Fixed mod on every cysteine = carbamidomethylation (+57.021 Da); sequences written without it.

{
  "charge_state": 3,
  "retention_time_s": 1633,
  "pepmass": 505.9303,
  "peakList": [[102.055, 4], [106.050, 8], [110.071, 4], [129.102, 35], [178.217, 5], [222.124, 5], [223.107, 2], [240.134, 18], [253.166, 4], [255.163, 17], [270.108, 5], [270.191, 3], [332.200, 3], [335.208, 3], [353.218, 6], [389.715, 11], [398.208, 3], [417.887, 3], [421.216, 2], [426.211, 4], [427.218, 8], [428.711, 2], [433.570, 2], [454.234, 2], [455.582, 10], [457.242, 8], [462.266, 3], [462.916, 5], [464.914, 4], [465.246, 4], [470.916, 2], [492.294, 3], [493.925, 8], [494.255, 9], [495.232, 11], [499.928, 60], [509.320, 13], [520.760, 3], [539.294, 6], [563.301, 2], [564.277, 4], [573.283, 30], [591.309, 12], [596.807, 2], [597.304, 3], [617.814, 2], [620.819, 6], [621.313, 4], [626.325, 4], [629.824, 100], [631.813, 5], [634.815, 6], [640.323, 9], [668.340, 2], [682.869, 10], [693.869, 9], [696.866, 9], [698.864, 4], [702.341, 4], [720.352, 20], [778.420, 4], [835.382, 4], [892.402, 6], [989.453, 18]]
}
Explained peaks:
m/z 106.05: y1+ +S
m/z 462.27: y4+ +RSL
m/z 591.31: y5+ +E
m/z 720.35: y6+ +E
m/z 835.38: y7+ +D
m/z 892.40: y8+ +G
m/z 989.45: y9+ +P
m/z 495.23: y9++
m/z 573.28: y10++ +R
m/z 629.82: y11++ +L
m/z 693.87: y12++ +K
m/z 462.92: y12+++
m/z 702.34: y6-H2O+
m/z 564.28: y10-H2O++
m/z 620.82: y11-H2O++
m/z 621.31: y11-NH3++
m/z 240.13: b2-H2O+
m/z 353.22: b3-H2O+
m/z 509.32: b4-H2O+
m/z 255.16: b4-H2O++
m/z 332.20: b6-H2O++
m/z 778.42: b7-H2O+
m/z 389.72: b7-H2O++
m/z 454.23: b8-H2O++
m/z 596.81: b10-H2O++
m/z 597.30: b10-NH3++
m/z 640.32: b11-H2O++
m/z 696.87: b12-H2O++
m/z 102.06: a1+
m/z 499.93: parent-H2O+++
m/z 270.11: internal PGD
m/z 270.19: internal LR
m/z 426.21: internal RPGD
Hits:
* EKLRPGDEERSLS [99%]
Chemical formula: C62H106N20O24
Cleavages seen: 10 of 12
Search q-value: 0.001
From protein: Predicted protein (LOC123410370, F2D3S4)
Position in protein: 509-521
Protein's organism: Hordeum vulgare
Residues whose order the peaks leave open: R10-L12

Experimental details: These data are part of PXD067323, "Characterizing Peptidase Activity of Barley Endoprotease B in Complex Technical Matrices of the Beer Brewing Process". Species in the dataset: Hordeum vulgare subsp. vulgare and Komagataella phaffii. The peptides under study were measured in the absence of a protease digestion step. Instrument: Orbitrap Fusion Lumos, HCD.